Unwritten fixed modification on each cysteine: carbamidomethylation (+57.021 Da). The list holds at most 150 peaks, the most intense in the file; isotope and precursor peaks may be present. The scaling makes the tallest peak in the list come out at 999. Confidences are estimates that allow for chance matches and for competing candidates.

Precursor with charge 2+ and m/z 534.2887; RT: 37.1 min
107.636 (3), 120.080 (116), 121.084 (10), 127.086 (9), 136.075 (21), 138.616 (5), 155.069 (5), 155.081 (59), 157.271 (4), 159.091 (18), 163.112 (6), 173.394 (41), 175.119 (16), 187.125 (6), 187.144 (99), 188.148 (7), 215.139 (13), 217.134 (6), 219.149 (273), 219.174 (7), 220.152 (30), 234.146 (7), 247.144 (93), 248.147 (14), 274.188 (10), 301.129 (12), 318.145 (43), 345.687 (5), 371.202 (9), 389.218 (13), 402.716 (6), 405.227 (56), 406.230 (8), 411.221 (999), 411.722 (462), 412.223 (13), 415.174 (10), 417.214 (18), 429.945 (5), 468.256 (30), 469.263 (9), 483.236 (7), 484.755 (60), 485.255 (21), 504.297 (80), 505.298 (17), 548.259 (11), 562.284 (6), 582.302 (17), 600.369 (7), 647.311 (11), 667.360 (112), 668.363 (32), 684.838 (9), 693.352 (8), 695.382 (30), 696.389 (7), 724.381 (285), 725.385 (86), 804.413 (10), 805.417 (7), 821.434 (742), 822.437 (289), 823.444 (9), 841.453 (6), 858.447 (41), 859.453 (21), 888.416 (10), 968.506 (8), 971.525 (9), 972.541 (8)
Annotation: 411.221 -> y7^2 | 821.434 -> y7 | 411.722 -> y7^2+i | 822.437 -> y7+i | 724.381 -> y6 | 219.149 -> a2 | 120.080 -> Imm-F | 667.360 -> y5 | 247.144 -> b2 | 725.385 -> y6+i | 504.297 -> y4 | 484.755 -> y8^2 | 155.081 -> internal-PG | 405.227 -> y3 | 318.145 -> internal-PGY | 668.363 -> y5+i | 220.152 -> a2+i | 136.075 -> Imm-Y | 485.255 -> y8^2+i | 417.214 -> internal-PGYV | 505.298 -> y4+i | 175.119 -> y1 | 248.147 -> b2+i | 412.223 -> y7^2+2i | 274.188 -> y2 | 804.413 -> y7-17 | 121.084 -> Imm-F+i | 823.444 -> y7+2i | 127.086 -> internal-PG-28 | 968.506 -> y8 | 406.230 -> y3+i | 805.417 -> y7-17+i
Potential peptides:
* VFPGYVMVR - 0.99
PTMs: none | Chemical formula: C51H78N12O11S | Cleavages seen: 8 of 8 | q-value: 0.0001 | Source protein: Transcription termination/antitermination protein NusG (nusG, A0A0D8FWQ0) | Taxon: Ferrimicrobium acidiphilum | Neutral mass: 1066.563 Da | Residues the ladder does not order: none

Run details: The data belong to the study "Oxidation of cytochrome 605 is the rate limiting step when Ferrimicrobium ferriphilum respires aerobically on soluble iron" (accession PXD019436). Origin (species): Ferrimicrobium acidiphilum DSM 19497. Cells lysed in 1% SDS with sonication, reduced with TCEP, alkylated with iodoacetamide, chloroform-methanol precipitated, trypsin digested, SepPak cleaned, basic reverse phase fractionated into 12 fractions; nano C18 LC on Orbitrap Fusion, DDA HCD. Experimental condition: run type: fraction series; strain: DSM 19497; material: cells; fraction: basic reverse phase fraction 02. The digesting enzyme was trypsin. Setup: Orbitrap Fusion, HCD.